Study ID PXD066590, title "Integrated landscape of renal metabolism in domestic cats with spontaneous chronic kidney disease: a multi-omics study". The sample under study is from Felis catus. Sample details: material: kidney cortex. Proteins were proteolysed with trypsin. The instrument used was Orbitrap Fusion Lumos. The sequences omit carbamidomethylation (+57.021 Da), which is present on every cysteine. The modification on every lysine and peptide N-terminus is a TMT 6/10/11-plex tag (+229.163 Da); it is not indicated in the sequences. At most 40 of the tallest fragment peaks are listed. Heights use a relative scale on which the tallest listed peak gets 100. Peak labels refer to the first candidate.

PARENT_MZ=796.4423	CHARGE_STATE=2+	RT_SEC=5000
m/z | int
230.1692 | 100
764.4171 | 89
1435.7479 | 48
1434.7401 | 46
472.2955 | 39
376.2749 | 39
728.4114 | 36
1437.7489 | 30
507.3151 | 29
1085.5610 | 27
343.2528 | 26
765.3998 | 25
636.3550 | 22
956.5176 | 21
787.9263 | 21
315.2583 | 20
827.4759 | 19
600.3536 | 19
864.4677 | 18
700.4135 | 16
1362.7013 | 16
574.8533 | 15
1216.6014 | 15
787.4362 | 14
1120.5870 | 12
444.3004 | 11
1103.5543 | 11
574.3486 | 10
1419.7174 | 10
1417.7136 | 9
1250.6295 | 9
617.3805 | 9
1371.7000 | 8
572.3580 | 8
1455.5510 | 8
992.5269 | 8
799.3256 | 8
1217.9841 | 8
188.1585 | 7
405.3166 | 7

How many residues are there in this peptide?
The peptide is 9 residues long.

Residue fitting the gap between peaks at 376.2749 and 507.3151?
Observed 131.0402, residue mass 131.0405, matched to methionine (M).

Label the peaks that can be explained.
376.2749	y1
507.3151	y2
636.3550	y3
765.3998	y4
864.4677	y5
992.5269	y6
1120.5870	y7
343.2528	b1
472.2955	b2
600.3536	b3
728.4114	b4
827.4759	b5
956.5176	b6
1085.5610	b7
1216.6014	b8
1103.5543	y7-NH3
315.2583	a1
444.3004	a2
572.3580	a3
700.4135	a4
787.4362	parent-H2O++
787.9263	parent-NH3++
230.1692	tag ion

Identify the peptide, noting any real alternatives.
LEQQVEEMK
How sure: almost certain

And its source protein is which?
Myosin-9 (MYH9, A0ABI7YXZ1), residues 1551 to 1559.

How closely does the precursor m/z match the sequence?
The m/z should be 796.4419 in theory, so the error is +0.5 ppm.